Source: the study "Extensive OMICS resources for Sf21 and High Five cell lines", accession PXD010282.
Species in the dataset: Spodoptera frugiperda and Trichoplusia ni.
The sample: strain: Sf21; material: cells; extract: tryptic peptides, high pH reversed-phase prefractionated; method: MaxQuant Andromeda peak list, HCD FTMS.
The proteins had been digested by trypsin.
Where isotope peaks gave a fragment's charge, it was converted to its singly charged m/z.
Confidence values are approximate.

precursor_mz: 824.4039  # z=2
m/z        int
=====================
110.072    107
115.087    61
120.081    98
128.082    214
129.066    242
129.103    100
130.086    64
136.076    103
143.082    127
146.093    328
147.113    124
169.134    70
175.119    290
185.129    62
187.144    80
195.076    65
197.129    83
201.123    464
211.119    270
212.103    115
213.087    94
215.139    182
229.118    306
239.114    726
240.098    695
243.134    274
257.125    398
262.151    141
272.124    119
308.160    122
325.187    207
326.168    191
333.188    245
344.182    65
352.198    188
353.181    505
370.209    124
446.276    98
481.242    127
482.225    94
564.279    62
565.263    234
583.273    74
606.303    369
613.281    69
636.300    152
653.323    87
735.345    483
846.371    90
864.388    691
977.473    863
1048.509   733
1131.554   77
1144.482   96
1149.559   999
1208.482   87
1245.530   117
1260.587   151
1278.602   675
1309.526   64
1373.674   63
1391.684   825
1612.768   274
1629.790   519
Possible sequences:
1. QQLETALEEC[Carbamidomethyl]IASR (99%)
Modifications: carbamidomethylation on C10
Error: -0.1 ppm
Share of listed intensity explained: 66%
Bonds covered: 12 of 13
Order not shown by the fragments: none
Peak assignments:
175.119 y1
185.129 int(AL)
215.139 int(LE-CO)
239.114 b2-H2O
240.098 b2-NH3
243.134 int(LE)
257.125 b2
262.151 y2
333.188 y3
344.182 int(LET)
352.198 b3-H2O
353.181 b3-NH3
370.209 b3
446.276 y4
481.242 b4-H2O
482.225 b4-NH3
583.273 b5-NH3
606.303 y5
653.323 b6-H2O
735.345 y6
846.371 y7-H2O
864.388 y7
977.473 y8
1048.509 y9
1131.554 y10-H2O
1149.559 y10
1260.587 y11-H2O
1278.602 y11
1373.674 y12-H2O
1391.684 y12